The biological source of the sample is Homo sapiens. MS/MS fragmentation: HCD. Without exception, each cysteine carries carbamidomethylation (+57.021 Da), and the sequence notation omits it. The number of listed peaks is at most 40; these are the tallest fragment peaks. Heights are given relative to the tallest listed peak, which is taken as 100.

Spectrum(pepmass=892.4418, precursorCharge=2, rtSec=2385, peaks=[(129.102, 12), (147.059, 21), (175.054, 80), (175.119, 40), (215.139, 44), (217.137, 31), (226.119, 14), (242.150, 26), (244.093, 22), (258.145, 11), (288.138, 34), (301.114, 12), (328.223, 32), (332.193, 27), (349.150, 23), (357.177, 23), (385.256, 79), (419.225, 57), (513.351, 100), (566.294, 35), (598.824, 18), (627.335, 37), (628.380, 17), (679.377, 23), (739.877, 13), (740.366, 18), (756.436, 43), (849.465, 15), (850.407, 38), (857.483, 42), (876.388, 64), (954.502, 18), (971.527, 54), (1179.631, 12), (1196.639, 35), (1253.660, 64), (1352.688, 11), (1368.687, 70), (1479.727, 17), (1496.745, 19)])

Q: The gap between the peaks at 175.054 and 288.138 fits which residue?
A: A residue mass of 113.084, that of leucine or isoleucine (L/I), matches the observed gap of 113.084.

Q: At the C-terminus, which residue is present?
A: Arginine (R).

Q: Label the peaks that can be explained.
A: 147.059 -> a1; 175.054 -> b1; 175.119 -> y1; 226.119 -> int. PQ; 242.150 -> int. IQ; 244.093 -> int. QD; 288.138 -> b2; 301.114 -> int. QDG; 357.177 -> int. IQD; 385.256 -> y3; 513.351 -> y4; 598.824 -> y11^2; 627.335 -> y12^2; 628.380 -> y5; 739.877 -> y14-H2O^2; 740.366 -> y14-NH3^2; 756.436 -> y7; 857.483 -> y8; 954.502 -> y9-NH3; 971.527 -> y9; 1196.639 -> y11; 1253.660 -> y12; 1368.687 -> y13; 1479.727 -> y14-NH3; 1496.745 -> y14

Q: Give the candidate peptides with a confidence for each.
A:
  [+43.0058]-MIQDGPQNTGADKPLR	99%